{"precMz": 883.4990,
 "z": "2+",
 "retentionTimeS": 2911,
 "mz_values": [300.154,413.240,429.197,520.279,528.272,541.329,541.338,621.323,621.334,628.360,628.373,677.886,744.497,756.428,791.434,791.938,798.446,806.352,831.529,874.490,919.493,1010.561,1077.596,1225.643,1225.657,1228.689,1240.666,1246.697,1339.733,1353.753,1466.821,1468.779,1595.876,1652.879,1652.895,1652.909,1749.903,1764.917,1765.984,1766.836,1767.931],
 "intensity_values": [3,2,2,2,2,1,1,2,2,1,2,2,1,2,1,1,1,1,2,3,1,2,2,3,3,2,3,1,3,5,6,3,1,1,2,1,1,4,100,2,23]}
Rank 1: LGELKSGAYLLTLEMK (99%)
Elemental formula: C80H136N18O24S | Calculated monoisotopic mass: 1764.9696 Da | Precursor mass error: +7.9 ppm | Backbone bonds with an ion: 10 of 15 | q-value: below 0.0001 | Protein match: T9SS C-terminal target domain-containing protein (D1632_13485, A0A3M7L789) | Position in protein: 129-144 | Species: Chryseobacterium nematophagum | Precursor neutral mass: 1764.983 Da | Stretches of unproven order: G7-A8, L13-K16
Labelled peaks:
y4	520.279
y5	621.323
y8	1010.561
y11	1225.643
y12	1353.753
y13	1466.821
y14	1595.876
y14 2+	798.446
y15	1652.895
b3	300.154
b4	413.240
b5	541.338
b6	628.373
b8	756.428
b9	919.493
b12	1246.697
b12-H2O	1228.689
precursor-H2O 2+	874.490
precursor	1765.984
Probable co-eluting peptide: ADIEVYDMSGKLVISK, 2+, precursor 884.46. Ions: b4 429.197, y7 744.497, y8 831.529, y10 1077.596, y11 1240.666, y12 1339.733, y13 1468.779

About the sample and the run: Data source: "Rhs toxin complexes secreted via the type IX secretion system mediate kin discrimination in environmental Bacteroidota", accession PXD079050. Sample source (organism): Chryseobacterium nematophagum. Experimental condition: material: culture supernatant (secreted proteins); genotype: wild type; time: overnight culture; extract: TCA precipitation. Protease for the digest: trypsin. Spectra were acquired on timsTOF HT.